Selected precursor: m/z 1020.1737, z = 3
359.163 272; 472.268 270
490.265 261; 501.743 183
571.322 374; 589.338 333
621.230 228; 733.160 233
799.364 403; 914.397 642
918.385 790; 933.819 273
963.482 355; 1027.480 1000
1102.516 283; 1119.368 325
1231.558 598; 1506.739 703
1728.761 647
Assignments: 799.364 y6+; 914.397 y7+ +D; 1027.480 y8+ +L; 490.265 b5+; 589.338 b6+ +V; 1506.739 b15+; 963.482 y8-CH4SO+; 571.322 b6-H2O+
Proposed sequence: FGATIVPFGTVGEDDIAELVLDYNDLM(ox)K
Estimated probability: 60%
Precursor neutral mass: 3057.499 Da

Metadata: Sample: Arabidopsis thaliana. Conditions of this sample: strain: Col-0; time: 2.5 weeks growth; medium: soil, 16 hour photoperiod. For digestion, trypsin was used. For these measurements the instrument was Q Exactive.